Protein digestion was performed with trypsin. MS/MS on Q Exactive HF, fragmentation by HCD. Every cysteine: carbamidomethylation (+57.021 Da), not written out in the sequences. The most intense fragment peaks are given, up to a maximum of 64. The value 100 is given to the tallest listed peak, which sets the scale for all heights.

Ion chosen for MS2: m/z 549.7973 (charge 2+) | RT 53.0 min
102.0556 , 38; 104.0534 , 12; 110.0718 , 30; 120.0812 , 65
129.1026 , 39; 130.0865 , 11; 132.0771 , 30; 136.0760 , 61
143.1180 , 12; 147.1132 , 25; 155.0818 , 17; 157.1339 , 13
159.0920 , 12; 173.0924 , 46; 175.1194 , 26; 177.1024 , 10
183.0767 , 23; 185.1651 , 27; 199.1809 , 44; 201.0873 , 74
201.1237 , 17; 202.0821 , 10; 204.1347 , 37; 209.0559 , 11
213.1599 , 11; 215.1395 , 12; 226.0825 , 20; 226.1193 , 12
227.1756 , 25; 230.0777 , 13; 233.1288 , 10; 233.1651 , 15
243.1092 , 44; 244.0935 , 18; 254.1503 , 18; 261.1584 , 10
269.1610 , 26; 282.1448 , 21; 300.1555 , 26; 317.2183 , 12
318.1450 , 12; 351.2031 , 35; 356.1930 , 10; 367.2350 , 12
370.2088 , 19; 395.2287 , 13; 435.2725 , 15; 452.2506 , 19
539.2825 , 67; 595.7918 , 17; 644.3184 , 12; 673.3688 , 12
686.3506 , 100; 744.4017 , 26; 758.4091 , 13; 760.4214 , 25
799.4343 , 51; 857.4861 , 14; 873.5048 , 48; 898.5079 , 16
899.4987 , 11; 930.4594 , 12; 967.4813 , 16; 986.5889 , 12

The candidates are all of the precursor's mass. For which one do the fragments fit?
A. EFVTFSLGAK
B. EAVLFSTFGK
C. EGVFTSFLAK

Answer B: EAVLFSTFGK.

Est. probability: 0.99
Matched peaks: [(102.0556, "a1"), (120.0812, "imm F"), (129.1026, "y1-H2O"), (130.0865, "y1-NH3"), (147.1132, "y1"), (173.0924, "a2"), (183.0767, "b2-H2O"), (185.1651, "internal-VL-CO"), (201.0873, "b2"), (204.1347, "y2"), (213.1599, "internal-VL"), (233.1651, "internal-LF-CO"), (261.1584, "internal-LF"), (282.1448, "b3-H2O"), (300.1555, "b3"), (351.2031, "y3"), (395.2287, "b4-H2O"), (452.2506, "y4"), (539.2825, "y5"), (686.3506, "y6"), (799.4343, "y7"), (898.5079, "y8")]